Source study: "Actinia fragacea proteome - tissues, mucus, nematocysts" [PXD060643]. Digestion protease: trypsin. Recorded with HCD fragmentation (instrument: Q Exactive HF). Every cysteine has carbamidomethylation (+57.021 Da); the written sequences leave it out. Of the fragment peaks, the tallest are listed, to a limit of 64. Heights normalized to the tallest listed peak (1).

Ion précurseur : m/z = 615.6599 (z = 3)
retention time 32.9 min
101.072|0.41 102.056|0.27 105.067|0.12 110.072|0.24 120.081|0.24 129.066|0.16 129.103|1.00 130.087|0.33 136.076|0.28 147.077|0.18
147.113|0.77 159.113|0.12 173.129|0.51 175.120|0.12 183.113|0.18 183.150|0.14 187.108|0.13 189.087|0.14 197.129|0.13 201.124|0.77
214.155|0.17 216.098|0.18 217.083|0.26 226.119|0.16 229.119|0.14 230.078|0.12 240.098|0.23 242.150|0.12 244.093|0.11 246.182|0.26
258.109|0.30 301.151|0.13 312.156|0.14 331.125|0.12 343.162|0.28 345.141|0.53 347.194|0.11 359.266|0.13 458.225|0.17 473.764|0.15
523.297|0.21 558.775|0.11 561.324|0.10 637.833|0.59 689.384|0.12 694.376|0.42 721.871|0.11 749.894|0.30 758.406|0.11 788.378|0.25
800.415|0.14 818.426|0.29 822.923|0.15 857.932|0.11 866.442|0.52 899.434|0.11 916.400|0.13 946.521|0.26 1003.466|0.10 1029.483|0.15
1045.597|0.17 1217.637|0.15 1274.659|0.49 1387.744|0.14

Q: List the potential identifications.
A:
1. ISEQIGGDVKEQSDLVK (confidence 0.99)

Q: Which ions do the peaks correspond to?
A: 101.072 (immonium Q); 102.056 (immonium E); 129.103 (y1-H2O+); 130.087 (y1-NH3+); 147.113 (y1+); 173.129 (a2+); 183.113 (b2-H2O+); 189.087 (internal SE-CO); 201.124 (b2+); 214.155 (internal QI-CO); 216.098 (internal QS); 217.083 (internal SE); 229.119 (internal DL); 230.078 (internal GGD); 240.098 (internal EQ-H2O); 242.150 (internal QI); 246.182 (y2+); 258.109 (internal EQ); 312.156 (b3-H2O+); 331.125 (internal QSD); 343.162 (internal IGGD); 345.141 (internal SEQ); 359.266 (y3+); 458.225 (b4+); 473.764 (y8++); 523.297 (y9++); 561.324 (y5+); 637.833 (y12++); 689.384 (y6+); 694.376 (y13++); 749.894 (y14-NH3++); 758.406 (y14++); 800.415 (y7-H2O+); 818.426 (y7+); 822.923 (y15++); 857.932 (y16-NH3++); 866.442 (y16++); 946.521 (y8+); 1045.597 (y9+); 1217.637 (y11+); 1274.659 (y12+); 1387.744 (y13+)

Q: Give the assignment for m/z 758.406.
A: m/z 758.406, ion y14++, the last 14 residues (QIGGDVKEQSDLVK), charge 2+.

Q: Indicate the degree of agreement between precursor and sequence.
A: The computed m/z is 615.6582; the error is therefore +2.8 ppm.

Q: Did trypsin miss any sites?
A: 1 altogether: after K10.